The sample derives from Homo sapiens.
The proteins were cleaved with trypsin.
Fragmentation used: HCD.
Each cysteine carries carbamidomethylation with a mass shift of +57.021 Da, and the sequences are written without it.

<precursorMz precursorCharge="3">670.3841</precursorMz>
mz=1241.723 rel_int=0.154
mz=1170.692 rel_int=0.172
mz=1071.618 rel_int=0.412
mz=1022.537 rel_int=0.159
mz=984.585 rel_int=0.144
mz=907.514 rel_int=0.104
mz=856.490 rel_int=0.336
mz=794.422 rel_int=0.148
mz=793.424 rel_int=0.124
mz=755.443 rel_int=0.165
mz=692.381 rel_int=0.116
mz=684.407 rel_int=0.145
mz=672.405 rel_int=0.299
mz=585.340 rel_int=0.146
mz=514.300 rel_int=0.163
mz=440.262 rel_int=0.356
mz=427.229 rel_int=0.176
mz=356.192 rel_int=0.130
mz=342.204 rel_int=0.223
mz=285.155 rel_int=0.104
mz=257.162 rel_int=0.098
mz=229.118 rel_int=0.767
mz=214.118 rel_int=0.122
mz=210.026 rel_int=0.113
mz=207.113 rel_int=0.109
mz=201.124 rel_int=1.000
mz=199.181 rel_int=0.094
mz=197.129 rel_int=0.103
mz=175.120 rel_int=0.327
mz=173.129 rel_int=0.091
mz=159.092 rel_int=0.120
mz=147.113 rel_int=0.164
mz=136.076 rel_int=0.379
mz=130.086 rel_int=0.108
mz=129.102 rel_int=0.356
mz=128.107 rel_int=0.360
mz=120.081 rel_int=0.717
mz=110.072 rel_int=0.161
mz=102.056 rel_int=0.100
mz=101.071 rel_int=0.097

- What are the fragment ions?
  175.120 [y1 +R]; 514.300 [y4 +PIE]; 585.340 [y5 +A]; 684.407 [y6 +V]; 755.443 [y7 +A]; 856.490 [y8 +T]; 984.585 [y9 +K]; 1071.618 [y10 +S]; 1170.692 [y11 +V]; 1241.723 [y12 +A]; 229.118 [b2 +DL]; 342.204 [b3 +L]; 201.124 [a2]; 214.118 [int(GGV)]; 285.155 [int(AGGV)]; 102.056 [imm(E)]

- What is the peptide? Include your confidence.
  DLLAGGVAAAVSKTAVAPIER
Confidence: firm

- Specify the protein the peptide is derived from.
  ADP/ATP translocase 4 (SLC25A31, Q9H0C2), residues 23 to 43.

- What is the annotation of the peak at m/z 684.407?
  Ion: y6. m/z: 684.407. Corresponds to the last 6 residues (VAPIER), charge 1+.